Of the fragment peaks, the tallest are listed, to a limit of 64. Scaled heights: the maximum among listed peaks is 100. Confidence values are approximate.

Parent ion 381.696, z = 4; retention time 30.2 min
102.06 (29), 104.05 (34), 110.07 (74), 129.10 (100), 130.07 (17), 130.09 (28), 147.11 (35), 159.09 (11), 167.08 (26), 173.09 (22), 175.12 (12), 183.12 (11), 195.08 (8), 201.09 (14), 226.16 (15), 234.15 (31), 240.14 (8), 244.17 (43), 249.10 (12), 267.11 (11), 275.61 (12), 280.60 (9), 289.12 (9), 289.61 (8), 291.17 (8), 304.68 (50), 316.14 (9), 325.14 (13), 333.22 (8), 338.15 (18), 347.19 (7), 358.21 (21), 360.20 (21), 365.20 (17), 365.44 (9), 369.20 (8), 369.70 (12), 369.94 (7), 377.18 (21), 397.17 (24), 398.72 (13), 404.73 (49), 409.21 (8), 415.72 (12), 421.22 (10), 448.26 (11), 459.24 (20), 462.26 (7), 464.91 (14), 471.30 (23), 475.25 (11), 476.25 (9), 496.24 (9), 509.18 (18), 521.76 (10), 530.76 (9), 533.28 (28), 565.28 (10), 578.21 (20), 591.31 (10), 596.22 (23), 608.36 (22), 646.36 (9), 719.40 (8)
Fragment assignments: {"Imm-E": 102.06, "Imm-M": 104.05, "y1-H2O": 129.10, "y1-NH3": 130.09, "y1": 147.11, "Imm-W": 159.09, "y2": 234.15, "y3": 333.22, "y6 2+": 360.20, "y7-H2O 2+": 415.72, "y4": 462.26, "y11 3+": 464.91, "y8 2+": 475.25, "y9-H2O 2+": 530.76, "y5": 591.31, "y6": 719.40}
Candidate peptides: {"MKWETEKEEVSK": "99%"}
Modified residues: none
Molecular formula: C66H106N16O23S
Observed mass: 1522.755 Da
Order not fixed by the main ion series: K2-E4, T5-E6
Likely interfering peptide: VC[+57.0215]HVIGVSDR, charge 3, m/z 381.20; its peaks: y1 175.12, y3 377.18, b3 397.17, b4 496.24, y5 533.28, y6 646.36

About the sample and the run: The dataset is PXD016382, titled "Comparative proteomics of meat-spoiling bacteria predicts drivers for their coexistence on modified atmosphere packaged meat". Sample conditions: material: bacterial cells; medium: meat simulation medium; time: exponential growth phase. The proteins had been digested by trypsin. Instrument: Q Exactive HF-X (fragmentation by HCD).